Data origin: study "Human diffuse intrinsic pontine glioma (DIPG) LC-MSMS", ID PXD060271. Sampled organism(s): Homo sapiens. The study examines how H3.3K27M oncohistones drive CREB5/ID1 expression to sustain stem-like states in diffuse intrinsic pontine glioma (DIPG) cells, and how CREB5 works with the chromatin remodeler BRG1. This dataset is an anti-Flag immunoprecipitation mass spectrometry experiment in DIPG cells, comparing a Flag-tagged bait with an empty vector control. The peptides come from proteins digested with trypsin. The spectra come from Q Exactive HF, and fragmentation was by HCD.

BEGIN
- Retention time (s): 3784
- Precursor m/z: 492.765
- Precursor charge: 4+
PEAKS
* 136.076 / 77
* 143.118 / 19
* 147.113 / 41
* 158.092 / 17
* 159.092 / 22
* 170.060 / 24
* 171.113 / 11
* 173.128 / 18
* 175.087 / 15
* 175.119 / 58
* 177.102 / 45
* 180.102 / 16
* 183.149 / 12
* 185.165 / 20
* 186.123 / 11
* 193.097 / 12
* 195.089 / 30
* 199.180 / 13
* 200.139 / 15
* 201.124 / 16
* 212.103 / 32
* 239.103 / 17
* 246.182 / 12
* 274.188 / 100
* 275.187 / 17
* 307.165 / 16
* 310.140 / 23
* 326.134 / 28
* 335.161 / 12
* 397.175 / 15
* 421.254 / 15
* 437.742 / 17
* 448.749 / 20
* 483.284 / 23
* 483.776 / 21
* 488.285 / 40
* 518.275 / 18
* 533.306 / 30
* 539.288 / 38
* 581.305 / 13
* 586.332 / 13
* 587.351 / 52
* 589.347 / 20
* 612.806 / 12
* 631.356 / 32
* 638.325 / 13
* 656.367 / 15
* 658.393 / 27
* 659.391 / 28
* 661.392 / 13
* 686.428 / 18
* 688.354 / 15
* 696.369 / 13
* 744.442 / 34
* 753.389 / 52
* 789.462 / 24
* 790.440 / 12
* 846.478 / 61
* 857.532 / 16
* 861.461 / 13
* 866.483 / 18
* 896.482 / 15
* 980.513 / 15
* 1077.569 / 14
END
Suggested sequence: [Carbamidomethyl]-FKGQILM[Oxidation]PNIGYGSNKK
Confidence: toss-up
Next best: FK[Carbamidomethyl]GQILM[Oxidation]PNIGYGSNKK [long shot]
The doubt is over which residue is modified.
Peak assignments (best match):
y1 147.113
y5 533.306
y6 696.369
y7 753.389
y9 980.513
y10 1077.569
y10++ 539.288
y11++ 612.806
b4 518.275
b5 631.356
b6 744.442
b2-H2O++ 158.092
a1 177.102
imm Y 136.076